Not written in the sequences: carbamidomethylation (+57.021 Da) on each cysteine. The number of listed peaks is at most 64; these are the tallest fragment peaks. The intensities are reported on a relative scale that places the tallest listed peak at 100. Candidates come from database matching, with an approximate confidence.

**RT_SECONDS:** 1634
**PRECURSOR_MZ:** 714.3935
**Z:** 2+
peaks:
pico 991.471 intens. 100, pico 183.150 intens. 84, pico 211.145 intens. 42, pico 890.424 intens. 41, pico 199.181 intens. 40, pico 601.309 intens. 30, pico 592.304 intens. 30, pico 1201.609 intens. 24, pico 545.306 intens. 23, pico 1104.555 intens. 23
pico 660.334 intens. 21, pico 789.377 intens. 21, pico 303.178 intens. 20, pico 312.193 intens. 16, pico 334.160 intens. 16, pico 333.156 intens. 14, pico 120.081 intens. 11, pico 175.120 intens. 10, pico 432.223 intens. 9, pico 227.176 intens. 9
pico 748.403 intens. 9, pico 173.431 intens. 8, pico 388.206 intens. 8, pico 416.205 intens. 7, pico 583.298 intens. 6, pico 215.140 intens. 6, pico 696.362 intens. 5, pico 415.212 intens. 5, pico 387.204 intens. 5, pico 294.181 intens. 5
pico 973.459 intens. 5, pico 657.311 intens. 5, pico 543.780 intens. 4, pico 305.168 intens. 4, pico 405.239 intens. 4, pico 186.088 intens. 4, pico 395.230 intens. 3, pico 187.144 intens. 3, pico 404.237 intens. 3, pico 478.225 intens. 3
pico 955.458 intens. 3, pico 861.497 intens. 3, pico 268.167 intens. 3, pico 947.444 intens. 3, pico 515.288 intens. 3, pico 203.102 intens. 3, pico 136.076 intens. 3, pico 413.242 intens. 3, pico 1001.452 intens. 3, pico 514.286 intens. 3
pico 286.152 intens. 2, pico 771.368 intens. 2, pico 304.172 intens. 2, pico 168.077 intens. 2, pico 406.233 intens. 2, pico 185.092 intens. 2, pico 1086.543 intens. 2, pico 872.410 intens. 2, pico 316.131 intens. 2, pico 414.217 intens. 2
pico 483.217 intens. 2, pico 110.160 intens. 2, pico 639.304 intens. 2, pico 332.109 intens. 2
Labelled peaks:
m/z 175.120: y(1)
m/z 303.178: y(2)
m/z 432.223: y(3)
m/z 545.306: y(4)
m/z 660.334: y(5)
m/z 789.377: y(6)
m/z 890.424: y(7)
m/z 991.471: y(8)
m/z 1104.555: y(9)
m/z 1201.609: y(10)
m/z 601.309: y(10)++
m/z 227.176: b(2)
m/z 286.152: y(2)-NH3
m/z 771.368: y(6)-H2O
m/z 872.410: y(7)-H2O
m/z 973.459: y(8)-H2O
m/z 1086.543: y(9)-H2O
m/z 543.780: y(9)-H2O++
m/z 592.304: y(10)-H2O++
m/z 199.181: a(2)
m/z 183.150: internal IP-CO
m/z 185.092: internal TT-H2O
m/z 187.144: internal LT-CO
m/z 203.102: internal TT
m/z 211.145: internal IP
m/z 215.140: internal LT
m/z 294.181: internal PLT-H2O
m/z 312.193: internal PLT
m/z 413.242: internal PLTT
m/z 657.311: internal PLTTED
Peptide call: LIPLTTEDLEQR (confidence 99%)
Molecular formula: C62H106N16O22
Precursor error: +4.0 ppm
Intensity explained: 79%
Cleavages seen: 10 of 11
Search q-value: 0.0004
Precursor neutral mass: 1426.772 Da

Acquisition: Source organism: Arabidopsis thaliana. Anti-FLAG affinity purification of Pol V from T87 cells, anion exchange, filter-aided urea/IAA processing, trypsin digestion; C18 nanoLC 60 min gradient, Q Exactive data-dependent top 10 HCD. Conditions of this sample: strain: T87 cell line; material: cultured cells; genotype: stably expressing 3xFLAG-10xHis-NRPE1 and GFP; extract: anti-FLAG affinity purified Pol V complex; medium: JPL3 medium. Protease used: trypsin. The measurements used Q Exactive as the mass spectrometer and HCD for fragmentation.